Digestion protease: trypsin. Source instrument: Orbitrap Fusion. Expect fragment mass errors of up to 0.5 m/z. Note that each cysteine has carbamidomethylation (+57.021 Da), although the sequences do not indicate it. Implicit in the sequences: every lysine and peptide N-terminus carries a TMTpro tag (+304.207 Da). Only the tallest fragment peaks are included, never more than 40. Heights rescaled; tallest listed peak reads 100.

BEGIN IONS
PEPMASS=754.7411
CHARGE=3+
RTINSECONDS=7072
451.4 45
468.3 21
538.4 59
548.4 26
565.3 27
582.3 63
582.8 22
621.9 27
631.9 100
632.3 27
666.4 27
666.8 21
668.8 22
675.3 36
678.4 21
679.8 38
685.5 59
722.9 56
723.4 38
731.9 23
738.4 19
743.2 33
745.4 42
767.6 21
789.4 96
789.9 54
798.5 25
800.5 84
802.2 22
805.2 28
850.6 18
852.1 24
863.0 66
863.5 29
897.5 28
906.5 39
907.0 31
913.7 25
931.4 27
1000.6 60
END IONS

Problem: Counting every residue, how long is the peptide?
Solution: Its length is 14 residues.

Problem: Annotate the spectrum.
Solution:
* 451.4 = y1+
* 538.4 = y2+
* 685.5 = y3+
* 800.5 = y4+
* 913.7 = y5+
* 1000.6 = y6+
* 798.5 = b4+
* 468.3 = b5++
* 582.3 = b7++
* 631.9 = b8++
* 675.3 = b9++
* 731.9 = b10++
* 789.4 = b11++
* 863.0 = b12++
* 906.5 = b13++
* 666.4 = b9-H2O++
* 897.5 = b13-H2O++

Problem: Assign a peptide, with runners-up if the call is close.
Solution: CLGYHLDVSLDFSK (99%)

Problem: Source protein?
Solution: Complement component C9 (C9, F7GRY2), residues 382 to 395.